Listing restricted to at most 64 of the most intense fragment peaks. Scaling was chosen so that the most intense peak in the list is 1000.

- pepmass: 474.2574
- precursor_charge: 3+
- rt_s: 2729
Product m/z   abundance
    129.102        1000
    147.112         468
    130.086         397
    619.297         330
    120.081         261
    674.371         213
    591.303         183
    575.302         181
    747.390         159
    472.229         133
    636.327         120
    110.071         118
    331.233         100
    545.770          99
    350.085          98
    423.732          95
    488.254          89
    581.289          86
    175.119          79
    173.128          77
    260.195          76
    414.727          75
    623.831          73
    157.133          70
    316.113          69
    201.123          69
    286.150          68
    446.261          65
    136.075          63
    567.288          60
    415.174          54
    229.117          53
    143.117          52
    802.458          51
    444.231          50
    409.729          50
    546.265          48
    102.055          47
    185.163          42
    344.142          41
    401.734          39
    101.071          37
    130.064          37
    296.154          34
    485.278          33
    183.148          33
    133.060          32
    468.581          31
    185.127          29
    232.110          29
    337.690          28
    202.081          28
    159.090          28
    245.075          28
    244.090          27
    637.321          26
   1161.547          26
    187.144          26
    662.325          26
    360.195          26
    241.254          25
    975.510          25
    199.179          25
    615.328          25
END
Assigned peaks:
147.11 y1
260.20 y2
331.23 y3
446.26 y4
575.30 y5
674.37 y6
337.69 y6²⁺
802.46 y7
401.73 y7²⁺
286.15 b2
472.23 b3
619.30 b4
747.39 b5
423.73 b6²⁺
975.51 b7
488.25 b7²⁺
545.77 b8²⁺
581.29 b9²⁺
129.10 y1-H2O
130.09 y1-NH3
623.83 y10-H2O²⁺
414.73 b6-H2O²⁺
444.23 a3
591.30 a4
468.58 precursor-NH3³⁺
157.13 internal AI-CO
185.13 internal AI
201.12 internal VE-CO
229.12 internal VE
245.08 internal ED
316.11 internal EDA
344.14 internal VED
102.06 E immonium
120.08 F immonium
159.09 W immonium
Likeliest peptide: REWFKVEDAIK 0.99
Modified residues: none
Calculated monoisotopic mass: 1419.7510 Da
Backbone bonds with an ion: 9 of 10
Residues whose order the peaks leave open: R1-E2

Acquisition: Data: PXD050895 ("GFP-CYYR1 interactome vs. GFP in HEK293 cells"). Sample: Homo sapiens. Conditions of this sample: strain: HEK293; material: cell lysate; extract: GFP-Trap affinity pull-down. The proteins were cleaved with trypsin. Acquisition details: instrument Q Exactive HF-X, fragmentation HCD.